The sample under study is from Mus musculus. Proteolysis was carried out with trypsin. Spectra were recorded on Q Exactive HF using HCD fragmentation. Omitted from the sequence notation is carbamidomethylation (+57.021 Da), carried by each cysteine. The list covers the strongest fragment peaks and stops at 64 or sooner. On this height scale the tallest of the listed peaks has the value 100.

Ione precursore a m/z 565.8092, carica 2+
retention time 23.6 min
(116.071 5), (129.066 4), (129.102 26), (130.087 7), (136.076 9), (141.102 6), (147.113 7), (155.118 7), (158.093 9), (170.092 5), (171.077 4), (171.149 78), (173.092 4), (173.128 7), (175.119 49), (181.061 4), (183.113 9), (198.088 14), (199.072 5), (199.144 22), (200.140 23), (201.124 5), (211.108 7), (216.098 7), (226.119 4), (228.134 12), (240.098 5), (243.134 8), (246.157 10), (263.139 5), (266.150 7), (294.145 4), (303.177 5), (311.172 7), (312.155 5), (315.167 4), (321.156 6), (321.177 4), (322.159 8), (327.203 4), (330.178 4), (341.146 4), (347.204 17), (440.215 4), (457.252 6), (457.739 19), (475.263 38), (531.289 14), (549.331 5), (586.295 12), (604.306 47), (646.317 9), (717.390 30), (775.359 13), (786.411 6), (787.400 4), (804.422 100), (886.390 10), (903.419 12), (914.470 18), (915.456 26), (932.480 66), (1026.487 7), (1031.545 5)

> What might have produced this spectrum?
VVQSLEQTAR
Probability correct: 0.90
Also possible: none found

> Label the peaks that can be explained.
158.093 is y1-NH3; 171.149 is a2; 173.092 is TA internal; 173.128 is SL-CO internal; 175.119 is y1; 183.113 is SL-H2O internal; 198.088 is QS-H2O internal; 199.144 is b2; 200.140 is VQ-CO internal; 201.124 is SL internal; 216.098 is QS internal; 228.134 is VQ internal; 243.134 is LE internal; 246.157 is y2; 294.145 is y5-NH3^2; 315.167 is VQS internal; 327.203 is b3; 330.178 is y3-NH3; 347.204 is y3; 457.252 is y4-H2O; 457.739 is y8-H2O^2; 475.263 is y4; 586.295 is y5-H2O; 604.306 is y5; 717.390 is y6; 786.411 is y7-H2O; 787.400 is y7-NH3; 804.422 is y7; 914.470 is y8-H2O; 915.456 is y8-NH3; 932.480 is y8; 1031.545 is y9